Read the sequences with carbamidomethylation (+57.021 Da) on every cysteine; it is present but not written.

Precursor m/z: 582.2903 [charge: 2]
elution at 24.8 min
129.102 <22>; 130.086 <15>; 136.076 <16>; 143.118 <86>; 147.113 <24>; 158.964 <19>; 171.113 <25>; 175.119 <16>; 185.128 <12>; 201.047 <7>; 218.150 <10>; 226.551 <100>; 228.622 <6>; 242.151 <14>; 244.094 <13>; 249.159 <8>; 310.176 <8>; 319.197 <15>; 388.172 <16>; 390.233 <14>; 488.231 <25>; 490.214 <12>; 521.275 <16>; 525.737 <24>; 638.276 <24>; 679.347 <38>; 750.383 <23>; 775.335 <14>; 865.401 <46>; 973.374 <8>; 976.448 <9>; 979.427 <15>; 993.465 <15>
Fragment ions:
  143.118 a2
  865.401 y9
  679.347 y7
  171.113 b2
  488.231 y10-H2O²⁺
  147.113 y1
  750.383 y8
  129.102 y1-H2O
  521.275 y5
  319.197 y3
  130.086 y1-NH3
  993.465 y10
  242.151 int. LQ
  390.233 y4
  244.094 int. QD
  218.150 y2
  976.448 y10-NH3
Hits:
1) GLQDAGTMATAK (near certain)
Formula: C47H82N14O18S; Theoretical neutral mass: 1162.5652 Da; Explained intensity: 57%; Bond coverage: 9 of 11; Neutral mass: 1162.566 Da; Order not fixed by the main ion series: G1-L2, G6-T7

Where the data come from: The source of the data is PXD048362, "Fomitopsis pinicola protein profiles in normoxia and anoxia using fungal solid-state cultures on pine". This sample is of Fomitopsis pinicola origin. Proteins were cut into peptides with trypsin. Instrument | Orbitrap Exploris 480.